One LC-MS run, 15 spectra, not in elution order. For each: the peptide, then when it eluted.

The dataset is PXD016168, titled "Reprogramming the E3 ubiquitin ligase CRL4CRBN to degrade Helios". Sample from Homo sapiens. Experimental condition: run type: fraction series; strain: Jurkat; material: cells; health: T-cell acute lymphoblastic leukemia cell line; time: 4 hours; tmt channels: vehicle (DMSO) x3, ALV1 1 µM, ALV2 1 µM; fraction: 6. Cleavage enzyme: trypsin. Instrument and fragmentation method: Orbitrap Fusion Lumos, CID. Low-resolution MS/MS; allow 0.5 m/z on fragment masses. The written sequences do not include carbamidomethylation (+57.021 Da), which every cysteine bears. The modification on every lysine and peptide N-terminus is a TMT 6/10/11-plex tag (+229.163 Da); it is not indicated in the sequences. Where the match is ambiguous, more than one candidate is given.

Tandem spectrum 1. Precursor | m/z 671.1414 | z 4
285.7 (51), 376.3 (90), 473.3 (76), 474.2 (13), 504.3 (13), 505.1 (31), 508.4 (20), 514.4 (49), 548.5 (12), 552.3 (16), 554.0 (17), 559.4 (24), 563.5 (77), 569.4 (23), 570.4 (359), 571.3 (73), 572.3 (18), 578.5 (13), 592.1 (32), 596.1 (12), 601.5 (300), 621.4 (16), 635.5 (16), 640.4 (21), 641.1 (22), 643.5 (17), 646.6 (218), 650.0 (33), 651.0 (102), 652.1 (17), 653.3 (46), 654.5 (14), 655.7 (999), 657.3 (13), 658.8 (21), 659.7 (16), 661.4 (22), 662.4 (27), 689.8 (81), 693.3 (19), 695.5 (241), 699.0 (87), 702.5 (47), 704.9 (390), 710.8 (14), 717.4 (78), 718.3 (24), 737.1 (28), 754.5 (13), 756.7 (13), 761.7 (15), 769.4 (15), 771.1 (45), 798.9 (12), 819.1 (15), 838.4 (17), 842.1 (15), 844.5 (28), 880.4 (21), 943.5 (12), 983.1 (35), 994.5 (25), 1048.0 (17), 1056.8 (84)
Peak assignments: y(3)++ = 285.7, y(1)+ = 376.3, y(2)+ = 473.3, y(2)+ M+1 = 474.2, a(1)+ = 559.4, y(3)+ = 570.4, b(11)+++ = 601.5, b(12)+++ or y(14)-H2O+++ = 655.7, y(15)+++ or b(13)-H2O+++ = 699.0, b(8)++ = 702.5, b(13)+++ = 704.9, y(4)+ = 717.4, y(4)+ M+1 = 718.3, b(9)++ = 771.1, b(10)++ = 844.5, y(5)+ = 880.4, y(6)+ = 994.5, b(13)++ = 1056.8
Call: KLENVLFTHFNYFPPK
Confidence: 0.99
Could also be: -
tR = 185.3 min

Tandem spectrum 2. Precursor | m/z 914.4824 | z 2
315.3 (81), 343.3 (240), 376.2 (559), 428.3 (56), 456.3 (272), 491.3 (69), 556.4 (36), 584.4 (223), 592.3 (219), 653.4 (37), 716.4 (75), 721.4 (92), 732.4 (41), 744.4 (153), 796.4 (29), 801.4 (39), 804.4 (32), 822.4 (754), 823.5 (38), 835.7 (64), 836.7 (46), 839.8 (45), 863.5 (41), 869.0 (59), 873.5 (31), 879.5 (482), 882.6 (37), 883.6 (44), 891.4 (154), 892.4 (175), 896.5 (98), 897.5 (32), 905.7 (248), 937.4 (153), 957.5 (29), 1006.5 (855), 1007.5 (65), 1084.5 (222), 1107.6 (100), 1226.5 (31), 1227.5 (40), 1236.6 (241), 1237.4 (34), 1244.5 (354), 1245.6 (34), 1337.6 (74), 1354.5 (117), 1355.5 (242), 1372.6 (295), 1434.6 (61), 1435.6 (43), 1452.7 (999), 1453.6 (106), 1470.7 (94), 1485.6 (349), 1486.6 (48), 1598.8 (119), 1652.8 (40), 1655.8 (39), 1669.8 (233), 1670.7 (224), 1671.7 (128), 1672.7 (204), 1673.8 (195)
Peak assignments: a(1)+ = 315.3, b(1)+ = 343.3, y(1)+ = 376.2, a(2)+ = 428.3, b(2)+ = 456.3, y(2)+ = 491.3, a(3)+ = 556.4, b(3)+ = 584.4, y(3)+ = 592.3, a(4)+ = 716.4, y(4)+ = 721.4, b(4)+ = 744.4, y(5)-H2O+ = 804.4, y(5)+ = 822.4, y(5)+ M+1 = 823.5, a(5)+ = 863.5, b(5)-H2O+ = 873.5, b(5)+ = 891.4, precursor-H2O++ = 905.7, y(6)+ = 937.4, b(6)+ = 1006.5, b(6)+ M+1 = 1007.5, y(7)+ = 1084.5, b(7)+ = 1107.6, y(8)-H2O+ = 1226.5, y(8)-NH3+ = 1227.5, b(8)+ = 1236.6, b(8)+ M+1 = 1237.4, y(8)+ = 1244.5, y(8)+ M+1 = 1245.6, b(9)+ = 1337.6, y(9)-H2O+ = 1354.5, y(9)-NH3+ = 1355.5, y(9)+ = 1372.6, b(10)-H2O+ = 1434.6, b(10)+ = 1452.7, b(10)+ M+1 = 1453.6, y(10)+ = 1485.6, y(10)+ M+1 = 1486.6
Call: LIQCFDTETDK
Confidence: 0.99
Could also be: -
tR = 101.4 min

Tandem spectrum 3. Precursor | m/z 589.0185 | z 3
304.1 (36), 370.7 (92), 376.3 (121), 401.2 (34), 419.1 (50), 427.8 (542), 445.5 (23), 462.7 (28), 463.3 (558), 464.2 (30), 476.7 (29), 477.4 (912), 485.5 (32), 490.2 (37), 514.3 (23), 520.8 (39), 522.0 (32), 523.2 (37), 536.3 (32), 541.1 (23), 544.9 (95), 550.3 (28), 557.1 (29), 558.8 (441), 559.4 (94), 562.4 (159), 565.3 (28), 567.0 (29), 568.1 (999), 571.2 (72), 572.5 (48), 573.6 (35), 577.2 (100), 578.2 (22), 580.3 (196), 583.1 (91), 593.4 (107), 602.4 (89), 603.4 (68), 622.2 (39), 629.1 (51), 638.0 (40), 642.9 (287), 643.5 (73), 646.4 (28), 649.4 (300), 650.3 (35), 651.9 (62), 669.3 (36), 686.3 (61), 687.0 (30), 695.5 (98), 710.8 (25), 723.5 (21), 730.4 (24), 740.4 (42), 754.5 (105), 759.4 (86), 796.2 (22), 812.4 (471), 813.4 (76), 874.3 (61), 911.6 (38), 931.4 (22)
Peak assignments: b(4)++ = 370.7, y(1)+ = 376.3, b(5)++ = 427.8, y(2)+ = 463.3, y(2)+ M+1 = 464.2, b(6)++ = 477.4, b(2)+ = 490.2, b(7)++ = 558.8, y(3)+ = 562.4, precursor-H2O+++ = 583.1, b(8)-H2O++ = 593.4, b(8)++ = 602.4, b(9)-H2O++ = 642.9, y(4)+ = 649.4, y(4)+ M+1 = 650.3, b(9)++ = 651.9, b(4)+ = 740.4, y(5)+ = 812.4, y(5)+ M+1 = 813.4, y(6)+ = 911.6
Call: FIIHNVYSVSK
Confidence: 0.99
Could also be: -
tR = 95.8 min

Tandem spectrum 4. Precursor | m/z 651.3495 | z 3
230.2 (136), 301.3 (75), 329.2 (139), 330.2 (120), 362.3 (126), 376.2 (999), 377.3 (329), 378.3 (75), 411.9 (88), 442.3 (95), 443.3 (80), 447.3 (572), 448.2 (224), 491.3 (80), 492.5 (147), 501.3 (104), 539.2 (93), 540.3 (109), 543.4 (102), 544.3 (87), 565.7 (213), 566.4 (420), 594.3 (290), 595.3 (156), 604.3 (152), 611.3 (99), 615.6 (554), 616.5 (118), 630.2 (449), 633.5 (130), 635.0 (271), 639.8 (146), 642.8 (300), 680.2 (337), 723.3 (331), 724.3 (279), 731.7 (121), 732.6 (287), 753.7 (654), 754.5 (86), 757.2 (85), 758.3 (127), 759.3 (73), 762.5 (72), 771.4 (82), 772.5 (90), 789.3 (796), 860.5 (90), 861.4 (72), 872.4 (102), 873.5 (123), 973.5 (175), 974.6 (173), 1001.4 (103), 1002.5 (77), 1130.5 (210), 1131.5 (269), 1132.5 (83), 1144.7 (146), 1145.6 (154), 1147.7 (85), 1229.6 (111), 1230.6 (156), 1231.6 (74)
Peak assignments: y(4)++ = 362.3, y(1)+ = 376.2, y(1)+ M+1 = 377.3, y(5)++ = 411.9, y(2)+ = 447.3, y(2)+ M+1 = 448.2, a(3)+ or b(7)++ = 501.3, b(8)++ = 565.7, y(3)+ = 594.3, b(9)++ = 615.6, b(10)++ = 680.2, y(4)+ = 723.3, b(11)++ = 753.7, b(5)+ = 771.4, b(12)++ = 789.3, b(6)+ = 872.4, b(7)+ = 1001.4, b(7)+ M+1 = 1002.5, b(8)+ = 1130.5, b(9)+ = 1229.6
Call: LEGELTEEVEM[Oxidation]AK
Confidence: 0.99
Could also be: -
tR = 123.7 min

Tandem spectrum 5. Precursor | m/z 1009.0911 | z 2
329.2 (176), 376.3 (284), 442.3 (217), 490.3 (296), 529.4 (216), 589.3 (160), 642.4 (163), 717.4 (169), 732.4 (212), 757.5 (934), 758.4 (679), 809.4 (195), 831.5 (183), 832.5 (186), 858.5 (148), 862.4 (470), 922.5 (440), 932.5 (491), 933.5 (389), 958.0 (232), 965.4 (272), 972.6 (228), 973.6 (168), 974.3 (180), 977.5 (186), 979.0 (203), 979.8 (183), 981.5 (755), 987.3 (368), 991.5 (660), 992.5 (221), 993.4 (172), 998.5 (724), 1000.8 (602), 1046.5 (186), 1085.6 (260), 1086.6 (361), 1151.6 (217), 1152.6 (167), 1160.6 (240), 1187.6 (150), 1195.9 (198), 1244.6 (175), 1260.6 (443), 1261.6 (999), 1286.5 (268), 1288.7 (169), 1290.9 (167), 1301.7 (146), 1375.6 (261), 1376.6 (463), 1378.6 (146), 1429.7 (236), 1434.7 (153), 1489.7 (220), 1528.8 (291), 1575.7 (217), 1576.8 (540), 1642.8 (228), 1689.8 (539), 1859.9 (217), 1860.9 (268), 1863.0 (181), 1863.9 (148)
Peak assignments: b(1)+ = 329.2, y(1)+ = 376.3, b(2)+ = 442.3, y(2)+ = 490.3, b(3)+ = 529.4, y(3)+ = 589.3, b(4)+ = 642.4, y(4)+ = 717.4, b(5)+ = 757.5, y(5)+ = 831.5, b(6)+ = 858.5, y(6)+ = 932.5, b(7)+ = 972.6, b(7)+ M+1 = 973.6, b(8)+ = 1085.6, y(9)+ = 1260.6, y(10)+ = 1375.6, y(12)+ = 1575.7
Call: VLSLDTNITNQVNK
Confidence: 0.99
Could also be: -
tR = 126.7 min

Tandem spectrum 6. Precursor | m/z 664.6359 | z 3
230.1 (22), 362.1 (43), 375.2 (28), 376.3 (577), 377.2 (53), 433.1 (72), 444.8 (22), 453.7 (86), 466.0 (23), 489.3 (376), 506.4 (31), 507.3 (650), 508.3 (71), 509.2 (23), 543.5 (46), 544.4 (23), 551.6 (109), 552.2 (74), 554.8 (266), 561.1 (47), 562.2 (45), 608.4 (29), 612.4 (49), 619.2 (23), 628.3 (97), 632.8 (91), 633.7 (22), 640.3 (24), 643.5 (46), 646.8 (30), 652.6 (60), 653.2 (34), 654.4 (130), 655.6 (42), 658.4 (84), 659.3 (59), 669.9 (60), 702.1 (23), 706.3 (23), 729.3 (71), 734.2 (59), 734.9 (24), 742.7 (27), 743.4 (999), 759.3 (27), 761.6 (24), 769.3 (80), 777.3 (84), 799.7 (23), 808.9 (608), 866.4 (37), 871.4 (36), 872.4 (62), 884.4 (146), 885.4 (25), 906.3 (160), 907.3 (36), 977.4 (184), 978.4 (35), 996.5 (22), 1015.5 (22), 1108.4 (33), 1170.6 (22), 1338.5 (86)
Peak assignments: y(1)+ = 376.3, y(1)+ M+1 = 377.2, b(6)++ = 453.7, b(7)++ or y(2)-H2O+ = 489.3, y(2)+ = 507.3, b(8)++ = 554.8, y(8)++ = 608.4, b(9)++ = 612.4, b(3)+ = 619.2, y(3)+ = 654.4, b(10)++ = 669.9, b(4)+ = 706.3, b(11)++ = 743.4, b(5)-H2O+ = 759.3, y(4)+ = 769.3, b(5)+ = 777.3, b(12)++ = 808.9, y(5)-H2O+ = 866.4, y(5)+ = 884.4, y(5)+ M+1 = 885.4, b(6)+ = 906.3, b(6)+ M+1 = 907.3, b(7)+ = 977.4, b(7)+ M+1 = 978.4, y(6)+ = 1015.5, b(8)+ = 1108.4, b(10)+ = 1338.5
Call: DCNSAEAMDDFMK
Confidence: 0.99
Could also be: -
tR = 90.6 min

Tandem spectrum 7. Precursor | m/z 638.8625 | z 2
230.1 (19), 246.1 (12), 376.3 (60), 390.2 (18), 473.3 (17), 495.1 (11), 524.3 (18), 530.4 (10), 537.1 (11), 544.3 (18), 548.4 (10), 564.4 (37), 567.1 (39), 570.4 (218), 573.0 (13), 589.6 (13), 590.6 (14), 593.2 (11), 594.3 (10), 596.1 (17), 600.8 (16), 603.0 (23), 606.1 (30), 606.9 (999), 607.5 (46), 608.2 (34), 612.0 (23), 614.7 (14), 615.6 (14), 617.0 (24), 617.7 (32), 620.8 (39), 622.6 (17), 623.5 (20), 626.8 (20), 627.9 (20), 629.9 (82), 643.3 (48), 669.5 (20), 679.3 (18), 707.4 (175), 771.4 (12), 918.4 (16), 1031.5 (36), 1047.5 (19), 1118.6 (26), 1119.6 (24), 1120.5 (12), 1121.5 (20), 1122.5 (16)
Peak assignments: y(1)+ = 376.3, y(3)+ = 570.4, b(3)+ = 608.2, precursor-H2O++ = 629.9, y(4)+ = 669.5, b(4)+ = 707.4
Call: CM[Oxidation]AVPPK
Confidence: 0.99
Could also be: -
tR = 25.2 min

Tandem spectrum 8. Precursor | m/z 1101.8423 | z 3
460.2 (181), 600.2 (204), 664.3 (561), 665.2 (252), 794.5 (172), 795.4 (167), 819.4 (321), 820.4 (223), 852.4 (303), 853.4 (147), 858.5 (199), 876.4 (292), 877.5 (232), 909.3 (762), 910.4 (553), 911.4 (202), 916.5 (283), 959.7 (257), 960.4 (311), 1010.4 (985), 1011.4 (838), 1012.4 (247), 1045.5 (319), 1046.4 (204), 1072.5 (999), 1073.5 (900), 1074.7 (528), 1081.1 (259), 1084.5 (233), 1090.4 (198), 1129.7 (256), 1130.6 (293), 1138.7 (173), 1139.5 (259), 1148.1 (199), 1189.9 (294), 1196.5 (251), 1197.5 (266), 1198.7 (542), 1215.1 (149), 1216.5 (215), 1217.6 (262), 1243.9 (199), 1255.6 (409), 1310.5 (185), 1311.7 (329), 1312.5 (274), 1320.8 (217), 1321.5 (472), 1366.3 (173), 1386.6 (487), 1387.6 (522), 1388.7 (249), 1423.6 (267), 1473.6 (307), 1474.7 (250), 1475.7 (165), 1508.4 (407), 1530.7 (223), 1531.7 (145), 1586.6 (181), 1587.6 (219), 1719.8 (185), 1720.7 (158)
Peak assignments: y(4)+ = 460.2, y(6)+ = 664.3, y(6)+ M+1 = 665.2, b(16)++ = 794.5, b(6)+ = 819.4, y(8)+ = 852.4, y(8)+ M+1 = 853.4, b(7)+ = 876.4, y(9)+ = 909.3, y(9)+ M+1 = 910.4, y(20)++ = 959.7, y(10)+ = 1010.4, b(21)-H2O++ = 1045.5, b(9)+ = 1072.5, b(10)+ = 1129.7, b(23)-H2O++ = 1138.7, y(12)+ = 1196.5, b(11)+ = 1216.5, b(25)-H2O++ = 1217.6, y(13)+ = 1310.5, b(27)-H2O++ = 1311.7, b(27)++ = 1320.8, b(13)+ = 1386.6, b(13)+ M+1 = 1387.6, y(14)-H2O+ = 1423.6, b(14)+ = 1473.6, b(14)+ M+1 = 1474.7, b(15)+ = 1530.7, b(15)+ M+1 = 1531.7
Call: IGSSNMGPVGSGISGGMGSMNSVTGGMGM[Oxidation]GLDR
Confidence: 0.90
Could also be: IGSSNMGPVGSGISGGMGSMNSVTGGM[Oxidation]GMGLDR (prob. 0.05)
The fragments leave the site open.
tR = 151.6 min

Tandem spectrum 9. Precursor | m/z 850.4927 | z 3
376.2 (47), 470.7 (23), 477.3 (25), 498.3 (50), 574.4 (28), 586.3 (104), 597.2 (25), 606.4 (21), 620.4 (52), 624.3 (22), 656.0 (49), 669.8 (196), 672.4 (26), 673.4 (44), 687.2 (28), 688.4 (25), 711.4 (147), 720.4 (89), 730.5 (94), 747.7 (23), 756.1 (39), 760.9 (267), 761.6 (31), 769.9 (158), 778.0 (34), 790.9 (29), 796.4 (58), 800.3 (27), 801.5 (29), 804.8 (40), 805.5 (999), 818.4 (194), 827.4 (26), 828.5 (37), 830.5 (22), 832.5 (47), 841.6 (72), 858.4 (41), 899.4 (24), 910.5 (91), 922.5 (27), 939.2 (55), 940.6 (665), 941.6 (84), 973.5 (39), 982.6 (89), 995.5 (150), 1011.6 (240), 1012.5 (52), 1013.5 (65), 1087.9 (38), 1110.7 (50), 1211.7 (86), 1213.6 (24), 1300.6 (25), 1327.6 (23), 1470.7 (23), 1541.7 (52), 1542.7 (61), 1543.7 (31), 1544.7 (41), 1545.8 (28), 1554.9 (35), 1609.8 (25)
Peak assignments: y(1)+ = 376.2, y(3)+ = 586.3, y(10)++ = 606.4, b(9)++ = 620.4, y(11)++ = 656.0, b(10)++ = 669.8, b(5)+ = 672.4, y(4)+ = 673.4, b(11)-H2O++ = 711.4, b(11)++ or y(12)-H2O++ = 720.4, y(5)+ = 730.5, b(12)-H2O++ = 760.9, b(12)++ = 769.9, y(13)++ = 778.0, b(13)-H2O++ = 796.4, b(13)++ = 805.5, b(6)+ = 858.4, b(15)++ = 910.5, y(7)-H2O+ = 922.5, b(16)++ = 939.2, y(7)+ = 940.6, y(7)+ M+1 = 941.6, b(17)++ = 982.6, b(7)+ = 995.5, y(8)+ = 1011.6, y(8)+ M+1 = 1012.5, y(9)+ = 1110.7, y(10)+ = 1211.7, y(13)+ = 1554.9, b(13)+ = 1609.8
Call: TANGVWHPFVTVAPLGSPLK
Confidence: 0.99
Could also be: -
tR = 186.0 min

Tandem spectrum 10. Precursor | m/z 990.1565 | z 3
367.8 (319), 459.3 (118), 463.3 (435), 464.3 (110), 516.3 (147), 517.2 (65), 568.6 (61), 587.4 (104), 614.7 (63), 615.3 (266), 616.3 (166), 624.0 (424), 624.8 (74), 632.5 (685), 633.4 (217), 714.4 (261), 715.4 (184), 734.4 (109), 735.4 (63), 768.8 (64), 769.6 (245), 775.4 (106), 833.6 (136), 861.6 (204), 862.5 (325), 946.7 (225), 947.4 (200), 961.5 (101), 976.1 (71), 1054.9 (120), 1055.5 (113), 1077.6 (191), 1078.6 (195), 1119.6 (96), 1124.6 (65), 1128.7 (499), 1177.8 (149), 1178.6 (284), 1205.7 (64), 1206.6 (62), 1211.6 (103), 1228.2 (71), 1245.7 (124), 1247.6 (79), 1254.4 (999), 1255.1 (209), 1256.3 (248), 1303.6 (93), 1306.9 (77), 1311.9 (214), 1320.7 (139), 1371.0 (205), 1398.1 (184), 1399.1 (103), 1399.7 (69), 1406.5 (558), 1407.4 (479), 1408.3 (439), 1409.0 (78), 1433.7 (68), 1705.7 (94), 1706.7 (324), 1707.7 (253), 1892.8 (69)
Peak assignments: y(4)++ = 367.8, b(2)+ = 459.3, y(2)+ = 463.3, y(2)+ M+1 = 464.3, b(3)+ = 516.3, b(3)+ M+1 = 517.2, y(8)++ = 568.6, a(4)+ = 587.4, b(4)+ = 615.3, y(9)++ = 632.5, b(5)+ = 714.4, y(4)+ = 734.4, y(4)+ M+1 = 735.4, y(12)++ = 768.8, y(13)++ = 833.6, b(6)+ = 861.6, y(15)++ = 946.7, y(17)++ = 1054.9, b(8)+ = 1077.6, y(19)++ = 1177.8, y(9)-H2O+ = 1245.7, b(10)+ = 1303.6, b(14)+ = 1705.7
Call: TQGVVFESPEESADQSQADRDSK
Confidence: 0.99
Could also be: -
tR = 50.6 min

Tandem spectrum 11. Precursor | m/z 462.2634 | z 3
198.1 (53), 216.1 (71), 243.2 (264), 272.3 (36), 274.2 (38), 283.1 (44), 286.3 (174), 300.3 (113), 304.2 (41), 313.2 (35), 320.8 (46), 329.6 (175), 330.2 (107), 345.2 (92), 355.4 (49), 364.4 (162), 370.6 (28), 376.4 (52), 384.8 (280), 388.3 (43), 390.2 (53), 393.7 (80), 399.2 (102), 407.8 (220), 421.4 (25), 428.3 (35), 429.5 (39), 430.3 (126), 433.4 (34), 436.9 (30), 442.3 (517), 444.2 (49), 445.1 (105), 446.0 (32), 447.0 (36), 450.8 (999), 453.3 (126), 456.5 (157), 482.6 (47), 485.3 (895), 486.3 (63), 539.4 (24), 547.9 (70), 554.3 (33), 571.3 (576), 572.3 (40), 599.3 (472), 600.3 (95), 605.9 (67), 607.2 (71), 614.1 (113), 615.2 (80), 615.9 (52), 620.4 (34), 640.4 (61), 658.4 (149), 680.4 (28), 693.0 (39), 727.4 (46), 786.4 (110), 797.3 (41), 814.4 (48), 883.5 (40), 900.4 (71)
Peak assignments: y(4)++ = 243.2, y(2)+ = 274.2, b(3)++ = 286.3, y(5)++ = 300.3, b(1)+ = 345.2, y(6)++ = 364.4, b(5)-H2O++ = 384.8, y(3)+ = 388.3, b(5)++ = 393.7, y(7)++ = 407.8, a(2)+ = 430.3, b(6)++ = 450.8, precursor-H2O+++ = 456.5, y(4)+ = 485.3, y(4)+ M+1 = 486.3, b(3)+ = 571.3, b(3)+ M+1 = 572.3, y(5)+ = 599.3, y(5)+ M+1 = 600.3, b(9)++ = 605.9, b(4)-H2O+ = 640.4, b(4)+ = 658.4, y(6)+ = 727.4, b(5)+ = 786.4, y(7)+ = 814.4, b(6)-NH3+ = 883.5, b(6)+ = 900.4
Call: DIISQNPNVR
Confidence: 0.99
Could also be: -
tR = 33.2 min

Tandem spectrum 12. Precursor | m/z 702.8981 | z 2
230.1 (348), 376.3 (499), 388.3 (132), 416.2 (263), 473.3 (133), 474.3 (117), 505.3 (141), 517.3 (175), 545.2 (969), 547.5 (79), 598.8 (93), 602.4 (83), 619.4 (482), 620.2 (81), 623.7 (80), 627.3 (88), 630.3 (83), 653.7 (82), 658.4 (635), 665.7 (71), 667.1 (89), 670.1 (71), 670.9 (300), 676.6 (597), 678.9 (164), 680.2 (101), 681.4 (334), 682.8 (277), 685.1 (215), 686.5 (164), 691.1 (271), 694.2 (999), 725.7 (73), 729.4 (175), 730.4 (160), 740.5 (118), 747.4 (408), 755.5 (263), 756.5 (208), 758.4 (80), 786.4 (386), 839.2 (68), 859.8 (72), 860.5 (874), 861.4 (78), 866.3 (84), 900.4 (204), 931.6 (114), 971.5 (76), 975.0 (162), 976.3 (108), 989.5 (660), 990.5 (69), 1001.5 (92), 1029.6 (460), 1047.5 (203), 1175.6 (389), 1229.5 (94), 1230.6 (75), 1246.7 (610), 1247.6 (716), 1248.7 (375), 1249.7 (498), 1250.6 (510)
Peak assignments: y(1)+ = 376.3, a(1)+ = 388.3, b(1)+ = 416.2, y(2)+ = 505.3, a(2)+ = 517.3, b(2)+ = 545.2, y(3)-NH3+ = 602.4, y(3)+ = 619.4, y(3)+ M+1 = 620.2, a(3)+ = 630.3, b(3)+ = 658.4, precursor-H2O++ = 694.2, y(4)-H2O+ = 729.4, y(4)+ = 747.4, a(4)+ = 758.4, b(4)+ = 786.4, y(5)+ = 860.5, y(5)+ M+1 = 861.4, b(5)+ = 900.4, y(6)-H2O+ = 971.5, y(6)+ = 989.5, y(6)+ M+1 = 990.5, a(6)+ = 1001.5, b(6)+ = 1029.6
Call: WEIQNEK
Confidence: 0.99
Could also be: -
tR = 60.6 min

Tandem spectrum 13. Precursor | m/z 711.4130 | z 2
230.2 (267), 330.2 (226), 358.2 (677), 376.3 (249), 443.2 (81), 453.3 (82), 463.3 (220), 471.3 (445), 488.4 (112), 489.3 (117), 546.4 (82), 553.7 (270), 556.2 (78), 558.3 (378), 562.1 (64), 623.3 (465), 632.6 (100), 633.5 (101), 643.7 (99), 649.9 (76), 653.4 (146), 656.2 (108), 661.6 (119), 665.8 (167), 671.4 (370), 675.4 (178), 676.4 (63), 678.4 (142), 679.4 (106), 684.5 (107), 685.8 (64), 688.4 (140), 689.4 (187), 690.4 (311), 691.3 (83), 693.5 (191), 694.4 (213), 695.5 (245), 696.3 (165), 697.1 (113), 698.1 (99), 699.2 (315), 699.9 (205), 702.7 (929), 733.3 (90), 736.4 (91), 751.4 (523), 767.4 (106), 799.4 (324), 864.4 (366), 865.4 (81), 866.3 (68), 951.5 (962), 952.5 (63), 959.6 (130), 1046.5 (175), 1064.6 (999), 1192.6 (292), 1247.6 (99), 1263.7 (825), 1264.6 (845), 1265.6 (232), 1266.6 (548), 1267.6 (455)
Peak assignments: a(1)+ = 330.2, b(1)+ = 358.2, y(1)+ = 376.3, a(2)+ = 443.2, b(2)-H2O+ = 453.3, y(2)+ = 463.3, b(2)+ = 471.3, b(3)+ = 558.3, y(3)+ = 623.3, b(4)-H2O+ = 653.4, b(4)+ = 671.4, precursor-H2O++ = 702.7, y(4)+ = 751.4, b(5)+ = 799.4, y(5)+ = 864.4, y(5)+ M+1 = 865.4, y(6)+ = 951.5, y(6)+ M+1 = 952.5, b(6)+ = 959.6, b(7)+ = 1046.5, y(7)+ = 1064.6
Call: QLSLQCSK
Confidence: 0.99
Could also be: -
tR = 46.5 min

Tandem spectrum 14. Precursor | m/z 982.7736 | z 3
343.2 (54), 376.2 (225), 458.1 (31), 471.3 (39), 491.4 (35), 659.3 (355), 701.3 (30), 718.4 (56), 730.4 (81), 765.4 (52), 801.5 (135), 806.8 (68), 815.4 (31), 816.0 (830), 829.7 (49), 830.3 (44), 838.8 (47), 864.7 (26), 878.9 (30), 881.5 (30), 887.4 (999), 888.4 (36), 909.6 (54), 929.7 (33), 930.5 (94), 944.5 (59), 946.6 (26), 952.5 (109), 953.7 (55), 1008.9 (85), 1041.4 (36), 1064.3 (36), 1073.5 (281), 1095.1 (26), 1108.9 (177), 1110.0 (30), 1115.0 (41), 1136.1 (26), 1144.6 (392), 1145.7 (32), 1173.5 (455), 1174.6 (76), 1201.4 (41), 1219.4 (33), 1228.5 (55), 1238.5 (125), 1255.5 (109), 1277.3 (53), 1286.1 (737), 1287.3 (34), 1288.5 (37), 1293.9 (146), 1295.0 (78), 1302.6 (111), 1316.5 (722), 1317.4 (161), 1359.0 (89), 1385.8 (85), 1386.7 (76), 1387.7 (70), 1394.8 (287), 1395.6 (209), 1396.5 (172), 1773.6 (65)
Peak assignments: b(1)+ = 343.2, y(1)+ = 376.2, b(2)+ = 471.3, y(2)+ = 491.4, y(4)+ = 659.3, b(4)-NH3+ = 701.3, b(4)+ = 718.4, y(5)+ = 730.4, b(10)++ = 765.4, y(6)+ = 801.5, y(14)-H2O++ = 806.8, y(14)++ = 816.0, b(11)++ = 829.7, b(5)+ = 881.5, b(12)++ = 887.4, y(7)+ = 930.5, b(15)++ = 1008.9, b(6)+ = 1041.4, b(16)++ = 1073.5, b(17)++ = 1108.9, y(18)++ = 1115.0, b(18)++ = 1144.6, y(10)+ = 1173.5, y(10)+ M+1 = 1174.6, b(7)+ = 1201.4, b(20)-H2O++ = 1219.4, b(20)++ = 1228.5, y(20)++ = 1238.5, b(21)++ = 1286.1, y(21)-NH3++ or y(21)-H2O++ = 1293.9, y(21)++ = 1302.6, b(8)+ = 1316.5, b(8)+ M+1 = 1317.4, b(12)+ = 1773.6
Call: LQSCYCCDGREDGGEEAAPADK
Confidence: 0.99
Could also be: -
tR = 34.3 min

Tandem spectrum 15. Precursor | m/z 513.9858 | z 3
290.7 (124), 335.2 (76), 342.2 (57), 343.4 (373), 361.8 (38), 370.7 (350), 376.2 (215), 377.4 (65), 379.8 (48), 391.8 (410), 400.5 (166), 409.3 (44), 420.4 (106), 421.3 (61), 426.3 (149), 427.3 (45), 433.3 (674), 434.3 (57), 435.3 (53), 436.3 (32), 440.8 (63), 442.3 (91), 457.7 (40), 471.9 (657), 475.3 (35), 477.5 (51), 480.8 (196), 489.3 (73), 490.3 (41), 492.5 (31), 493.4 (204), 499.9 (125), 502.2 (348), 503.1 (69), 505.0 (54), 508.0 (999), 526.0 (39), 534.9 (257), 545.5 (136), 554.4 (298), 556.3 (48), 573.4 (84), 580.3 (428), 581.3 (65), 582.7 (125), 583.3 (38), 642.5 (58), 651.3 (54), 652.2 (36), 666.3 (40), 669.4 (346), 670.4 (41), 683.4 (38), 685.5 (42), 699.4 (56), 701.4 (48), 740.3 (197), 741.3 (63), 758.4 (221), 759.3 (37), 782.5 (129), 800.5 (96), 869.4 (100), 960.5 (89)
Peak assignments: y(7)++ = 379.8, b(5)++ = 391.8, b(6)++ = 420.4, b(2)+ = 442.3, y(4)+ = 471.9, precursor-H2O+++ = 508.0, b(8)++ = 534.9, y(5)+ = 573.4, b(4)+ = 669.4, b(4)+ M+1 = 670.4, y(6)+ = 701.4, y(7)-H2O+ = 740.3, y(7)-H2O+ M+1 = 741.3, y(7)+ = 758.4, y(7)+ M+1 = 759.3, b(5)+ = 782.5
Call: VINLIGQTPISR
Confidence: 0.99
Could also be: -
tR = 135.5 min